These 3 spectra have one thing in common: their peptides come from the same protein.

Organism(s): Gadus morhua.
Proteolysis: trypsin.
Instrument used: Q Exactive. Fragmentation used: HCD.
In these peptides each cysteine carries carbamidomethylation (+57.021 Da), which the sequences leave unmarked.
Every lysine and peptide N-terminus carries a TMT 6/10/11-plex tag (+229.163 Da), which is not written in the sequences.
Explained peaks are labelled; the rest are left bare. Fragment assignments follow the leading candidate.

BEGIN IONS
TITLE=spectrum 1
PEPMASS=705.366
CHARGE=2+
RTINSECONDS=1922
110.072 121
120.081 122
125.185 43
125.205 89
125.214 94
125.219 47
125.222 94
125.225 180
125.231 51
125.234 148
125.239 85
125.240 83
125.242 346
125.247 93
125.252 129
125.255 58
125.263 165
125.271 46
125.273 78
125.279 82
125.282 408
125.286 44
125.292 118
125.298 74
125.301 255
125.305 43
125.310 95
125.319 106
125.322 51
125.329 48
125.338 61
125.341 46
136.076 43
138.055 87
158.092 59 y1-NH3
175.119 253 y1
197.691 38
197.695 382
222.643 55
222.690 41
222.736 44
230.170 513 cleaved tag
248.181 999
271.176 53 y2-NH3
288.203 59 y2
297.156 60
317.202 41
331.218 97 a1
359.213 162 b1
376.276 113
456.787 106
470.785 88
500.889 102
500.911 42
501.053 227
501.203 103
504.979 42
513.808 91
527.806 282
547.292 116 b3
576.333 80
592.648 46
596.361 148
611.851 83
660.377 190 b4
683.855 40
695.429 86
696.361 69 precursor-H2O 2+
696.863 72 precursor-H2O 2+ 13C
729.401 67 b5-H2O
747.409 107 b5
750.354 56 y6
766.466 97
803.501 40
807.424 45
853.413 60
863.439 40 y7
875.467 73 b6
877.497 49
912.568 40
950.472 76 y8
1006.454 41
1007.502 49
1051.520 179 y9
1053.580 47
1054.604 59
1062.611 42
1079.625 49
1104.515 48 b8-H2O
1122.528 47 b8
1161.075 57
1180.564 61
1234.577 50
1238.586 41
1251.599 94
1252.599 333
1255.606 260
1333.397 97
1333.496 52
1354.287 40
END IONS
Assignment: ETSISQCSLR - 99%

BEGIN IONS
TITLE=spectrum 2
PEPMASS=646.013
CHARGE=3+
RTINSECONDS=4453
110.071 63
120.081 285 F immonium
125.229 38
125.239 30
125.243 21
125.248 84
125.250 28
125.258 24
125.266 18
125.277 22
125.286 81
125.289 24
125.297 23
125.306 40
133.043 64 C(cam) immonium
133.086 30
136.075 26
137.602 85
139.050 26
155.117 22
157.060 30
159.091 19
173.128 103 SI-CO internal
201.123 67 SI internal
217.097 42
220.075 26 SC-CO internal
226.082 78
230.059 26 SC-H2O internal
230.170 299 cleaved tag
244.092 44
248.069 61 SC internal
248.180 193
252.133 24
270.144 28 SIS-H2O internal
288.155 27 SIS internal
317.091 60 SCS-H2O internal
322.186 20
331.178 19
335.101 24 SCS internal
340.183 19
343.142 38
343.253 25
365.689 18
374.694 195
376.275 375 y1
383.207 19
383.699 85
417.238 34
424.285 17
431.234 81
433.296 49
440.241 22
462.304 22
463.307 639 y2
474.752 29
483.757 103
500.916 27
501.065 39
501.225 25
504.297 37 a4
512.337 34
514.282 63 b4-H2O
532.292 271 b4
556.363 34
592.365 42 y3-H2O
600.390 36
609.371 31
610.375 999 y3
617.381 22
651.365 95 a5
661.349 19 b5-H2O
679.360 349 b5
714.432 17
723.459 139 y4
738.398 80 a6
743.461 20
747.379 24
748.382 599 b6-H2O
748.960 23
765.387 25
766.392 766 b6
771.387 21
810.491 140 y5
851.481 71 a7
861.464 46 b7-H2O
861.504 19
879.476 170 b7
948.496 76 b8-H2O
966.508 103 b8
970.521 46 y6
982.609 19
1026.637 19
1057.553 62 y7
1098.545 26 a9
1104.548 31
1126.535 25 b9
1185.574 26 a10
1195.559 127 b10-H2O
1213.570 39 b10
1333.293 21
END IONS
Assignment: GGSTFSISCSIFSK - 99%

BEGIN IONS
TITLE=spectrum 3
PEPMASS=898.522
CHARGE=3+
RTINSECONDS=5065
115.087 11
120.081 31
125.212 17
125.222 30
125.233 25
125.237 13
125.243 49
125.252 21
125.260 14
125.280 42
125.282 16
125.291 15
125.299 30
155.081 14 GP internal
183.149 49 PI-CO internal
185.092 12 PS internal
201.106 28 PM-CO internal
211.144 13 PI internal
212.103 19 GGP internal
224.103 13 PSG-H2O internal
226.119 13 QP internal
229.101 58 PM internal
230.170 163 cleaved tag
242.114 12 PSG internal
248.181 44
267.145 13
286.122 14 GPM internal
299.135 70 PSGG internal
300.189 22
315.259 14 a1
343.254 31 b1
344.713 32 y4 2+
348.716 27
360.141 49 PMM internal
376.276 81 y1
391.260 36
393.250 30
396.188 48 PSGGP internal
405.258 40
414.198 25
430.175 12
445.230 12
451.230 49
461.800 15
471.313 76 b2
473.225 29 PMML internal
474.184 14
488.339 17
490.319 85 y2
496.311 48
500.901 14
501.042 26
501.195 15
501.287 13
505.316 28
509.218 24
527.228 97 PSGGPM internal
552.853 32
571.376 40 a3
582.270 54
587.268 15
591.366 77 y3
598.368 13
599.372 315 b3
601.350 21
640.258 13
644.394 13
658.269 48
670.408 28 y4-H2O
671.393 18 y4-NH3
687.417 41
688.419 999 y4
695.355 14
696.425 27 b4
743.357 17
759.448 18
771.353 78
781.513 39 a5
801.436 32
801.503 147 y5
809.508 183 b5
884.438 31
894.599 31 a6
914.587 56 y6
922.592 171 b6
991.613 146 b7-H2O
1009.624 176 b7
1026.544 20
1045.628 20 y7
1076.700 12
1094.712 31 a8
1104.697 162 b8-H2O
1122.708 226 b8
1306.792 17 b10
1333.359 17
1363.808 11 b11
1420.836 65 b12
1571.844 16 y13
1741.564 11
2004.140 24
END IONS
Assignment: LQQPIISLPSGGPMMLIPTNK - 99%

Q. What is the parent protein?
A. Deleted in malignant brain tumors 1 protein-like (A0A8C4ZAT6).

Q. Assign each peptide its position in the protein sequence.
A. ETSISQCSLR (409-418), LQQPIISLPSGGPMMLIPTNK (845-865), GGSTFSISCSIFSK (870-883).

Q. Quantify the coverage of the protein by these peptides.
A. 45 of 991 residues (5%).